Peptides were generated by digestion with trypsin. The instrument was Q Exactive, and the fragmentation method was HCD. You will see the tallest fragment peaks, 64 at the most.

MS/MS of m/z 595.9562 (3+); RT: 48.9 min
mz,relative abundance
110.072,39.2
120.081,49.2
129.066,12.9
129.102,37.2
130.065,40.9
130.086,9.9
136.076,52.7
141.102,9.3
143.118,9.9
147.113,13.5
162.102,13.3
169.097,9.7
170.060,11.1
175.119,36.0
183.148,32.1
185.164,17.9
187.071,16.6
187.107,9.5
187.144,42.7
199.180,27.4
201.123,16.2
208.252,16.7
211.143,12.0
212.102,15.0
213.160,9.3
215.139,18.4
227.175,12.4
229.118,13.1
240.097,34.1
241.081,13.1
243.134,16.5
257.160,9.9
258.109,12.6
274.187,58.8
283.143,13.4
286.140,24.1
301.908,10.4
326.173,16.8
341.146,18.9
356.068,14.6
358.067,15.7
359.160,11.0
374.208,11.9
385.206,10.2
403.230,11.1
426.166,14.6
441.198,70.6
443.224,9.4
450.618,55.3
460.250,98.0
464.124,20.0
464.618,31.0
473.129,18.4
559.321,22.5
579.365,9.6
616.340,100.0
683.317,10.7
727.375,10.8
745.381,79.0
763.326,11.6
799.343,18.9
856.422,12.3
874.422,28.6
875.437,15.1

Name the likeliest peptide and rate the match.
EQTPIDDLEEGVGEVR, very strong

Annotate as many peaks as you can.
y_1: 175.119
b_2-18: 240.097
b_2-17: 241.081
y_2-17: 257.160
b_2: 258.109
y_2: 274.187
internal-EGV: 286.140
internal-PID: 326.173
b_3-18: 341.146
b_3: 359.160
internal-VGEV: 385.206
y_3: 403.230
internal-PIDD: 441.198
y_4-17: 443.224
y_4: 460.250
y_5: 559.321
y_6: 616.340
y_7-18: 727.375
y_7: 745.381
b_7: 799.343
y_8-18: 856.422
y_8: 874.422

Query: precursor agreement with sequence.
The calculated value is m/z 595.9549, and the resulting error is +2.2 ppm.